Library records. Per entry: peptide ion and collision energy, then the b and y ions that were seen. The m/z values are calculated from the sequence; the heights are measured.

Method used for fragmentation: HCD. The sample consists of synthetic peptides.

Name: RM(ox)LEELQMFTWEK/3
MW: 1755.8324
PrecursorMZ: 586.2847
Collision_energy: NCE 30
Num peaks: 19
147.1128 90 y1
273.6389 50 b4^2
276.1554 60 y2
338.1602 60 b5^2
355.6790 20 y5^2
394.7022 50 b6^2
417.2278 90 b3
421.1993 20 y6^2
458.7315 20 b7^2
462.2347 200 y3
546.2704 200 b4
563.2824 250 y4
675.3130 999 b5
710.3508 450 y5
788.3971 320 b6
841.3913 509 y6
916.4557 220 b7
969.4499 160 y7
1047.4962 60 b8

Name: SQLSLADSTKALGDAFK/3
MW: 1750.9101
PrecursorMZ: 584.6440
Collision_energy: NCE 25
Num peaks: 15
147.1128 40 y1
216.0979 480 b2
294.1812 10 y2
329.1819 80 b3
365.2183 30 y3
416.2140 10 b4
519.2849 20 y10^2
537.2667 20 y5
576.7984 40 y11^2
612.3170 110 y12^2
650.3508 10 y6
668.8590 110 y13^2
712.3750 569 y14^2
721.3879 20 y7
768.9171 999 y15^2

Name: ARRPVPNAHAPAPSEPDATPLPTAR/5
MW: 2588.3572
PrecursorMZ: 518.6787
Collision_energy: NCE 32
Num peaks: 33
175.1190 80 y1
222.6319 110 y4^2
246.1561 20 y2
327.7003 190 y6^2
333.8580 80 b9^3
347.2037 40 y3
357.5370 80 b10^3
378.2242 30 y7^2
389.8880 40 b11^3
413.5670 250 b12^3
431.7539 80 b8^2
444.2565 969 y4
445.9179 20 b13^3
474.9286 100 b14^3
500.2834 250 b9^2
517.9428 360 b15^3
535.8019 460 b10^2
550.2938 30 b16^3
557.3406 100 y5
576.6285 10 y17^3
584.3283 50 b11^2
588.6360 350 b17^3
612.3151 90 b18^3
619.8469 759 b12^2
645.9976 20 b19^3
654.3933 999 y6
668.3733 20 b13^2
711.8893 100 b14^2
755.4410 40 y7
776.4106 609 b15^2
826.4781 20 y8
882.4504 130 b17^2
917.9690 30 b18^2

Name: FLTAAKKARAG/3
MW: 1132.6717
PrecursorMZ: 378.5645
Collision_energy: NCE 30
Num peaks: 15
261.1598 50 b2
303.1775 20 y3
315.7059 100 y6^2
351.2245 260 y7^2
374.2146 220 y4
386.7430 290 y8^2
433.2445 10 b4
437.2669 999 y9^2
493.8089 470 y10^2
494.3085 190 b9^2
502.3096 440 y5
630.4045 200 y6
701.4417 220 y7
772.4788 110 y8
873.5265 20 y9

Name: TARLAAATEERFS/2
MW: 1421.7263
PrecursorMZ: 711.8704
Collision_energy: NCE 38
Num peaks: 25
106.0499 30 y1
173.0921 539 b2
253.1183 330 y2
329.1932 649 b3
378.7218 40 b8^2
409.2194 470 y3
442.2773 80 b4
443.2431 40 b9^2
513.3143 160 b5
538.2620 999 y4
584.3515 270 b6
585.8149 989 b11^2
625.8280 160 y11^2
655.3886 370 b7
659.3491 160 b12^2
661.3466 130 y12^2
667.3046 90 y5
756.4363 290 b8
768.3522 250 y6
839.3893 390 y7
885.4789 739 b9
910.4265 659 y8
981.4636 889 y9
1014.5214 340 b10
1094.5476 719 y10

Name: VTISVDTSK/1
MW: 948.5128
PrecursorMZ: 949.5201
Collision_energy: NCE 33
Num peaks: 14
147.1128 120 y1
201.1234 589 b2
234.1448 310 y2
314.2074 100 b3
335.1925 889 y3
401.2395 400 b4
450.2195 949 y4
500.3079 100 b5
549.2878 529 y5
615.3348 140 b6
636.3199 999 y6
716.3825 100 b7
749.4039 390 y7
850.4517 180 y8